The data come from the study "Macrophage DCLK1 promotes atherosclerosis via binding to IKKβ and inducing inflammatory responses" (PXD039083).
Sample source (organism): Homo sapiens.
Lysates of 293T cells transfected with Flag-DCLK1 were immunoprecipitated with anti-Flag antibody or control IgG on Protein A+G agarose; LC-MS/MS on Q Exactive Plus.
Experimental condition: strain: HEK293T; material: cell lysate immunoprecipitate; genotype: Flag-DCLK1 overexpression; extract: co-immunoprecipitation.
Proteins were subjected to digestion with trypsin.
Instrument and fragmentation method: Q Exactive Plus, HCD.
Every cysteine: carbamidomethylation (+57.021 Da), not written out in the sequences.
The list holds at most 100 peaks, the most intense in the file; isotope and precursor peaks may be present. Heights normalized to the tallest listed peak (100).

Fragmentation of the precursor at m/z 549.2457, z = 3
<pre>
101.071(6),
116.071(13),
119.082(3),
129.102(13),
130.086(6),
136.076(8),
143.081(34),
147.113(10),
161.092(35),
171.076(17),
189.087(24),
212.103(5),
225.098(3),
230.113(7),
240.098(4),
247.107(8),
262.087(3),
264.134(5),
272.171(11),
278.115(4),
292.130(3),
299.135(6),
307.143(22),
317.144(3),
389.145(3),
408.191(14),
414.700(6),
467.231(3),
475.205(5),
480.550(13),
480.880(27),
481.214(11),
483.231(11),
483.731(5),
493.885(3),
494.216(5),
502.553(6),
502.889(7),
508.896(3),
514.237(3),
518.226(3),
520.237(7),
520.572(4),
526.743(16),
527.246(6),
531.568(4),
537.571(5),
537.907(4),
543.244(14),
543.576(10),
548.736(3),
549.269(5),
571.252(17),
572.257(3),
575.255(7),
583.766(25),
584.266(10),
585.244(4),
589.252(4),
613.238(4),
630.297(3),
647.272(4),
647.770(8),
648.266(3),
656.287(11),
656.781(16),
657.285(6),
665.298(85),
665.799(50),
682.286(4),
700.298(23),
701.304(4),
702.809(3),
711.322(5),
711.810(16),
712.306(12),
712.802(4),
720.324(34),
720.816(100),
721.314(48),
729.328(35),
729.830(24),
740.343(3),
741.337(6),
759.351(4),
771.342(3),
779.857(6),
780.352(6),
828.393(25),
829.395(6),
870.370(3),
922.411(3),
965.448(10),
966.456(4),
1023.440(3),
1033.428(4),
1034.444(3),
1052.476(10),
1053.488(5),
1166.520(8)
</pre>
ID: STQYNSHKEYTCK
Probability correct: 99%
Modifications: only the fixed ones
Formula: C69H104N20O25S
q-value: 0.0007
Residues whose order the peaks leave open: none
What each peak is:
* 147.113 = y1
* 307.143 = y2
* 408.191 = y3
* 571.252 = y4
* 700.298 = y5
* 828.393 = y6
* 414.700 = y6++
* 965.448 = y7
* 483.231 = y7++
* 1052.476 = y8
* 526.743 = y8++
* 1166.520 = y9
* 583.766 = y9++
* 665.298 = y10++
* 729.328 = y11++
* 779.857 = y12++
* 520.237 = y12+++
* 189.087 = b2
* 317.144 = b3
* 129.102 = y1-H2O
* 130.086 = y1-NH3
* 682.286 = y5-H2O
* 518.226 = y8-NH3++
* 575.255 = y9-NH3++
* 656.287 = y10-H2O++
* 656.781 = y10-NH3++
* 720.324 = y11-H2O++
* 720.816 = y11-NH3++
* 771.342 = y12-NH3++
* 171.076 = b2-H2O
* 299.135 = b3-H2O
* 161.092 = a2
* 543.244 = precursor-H2O+++
* 212.103 = internal TQ-H2O
* 225.098 = internal SH
* 230.113 = internal TQ
* 262.087 = internal TC
* 264.134 = internal QY-CO
* 278.115 = internal YN
* 292.130 = internal QY
* 101.071 = imm(Q)
* 136.076 = imm(Y)
* 483.731 = y7++ M+1
* 520.572 = y12+++ M+1
* 527.246 = y8++ M+1
* 543.576 = precursor-H2O+++ M+1
* 572.257 = y4 M+1
* 584.266 = y9++ M+1
* 657.285 = y10-NH3++ M+1
* 665.799 = y10++ M+1
* 701.304 = y5 M+1
* 721.314 = y11-NH3++ M+1
* 729.830 = y11++ M+1
* 780.352 = y12++ M+1
* 829.395 = y6 M+1
* 966.456 = y7 M+1
* 1053.488 = y8 M+1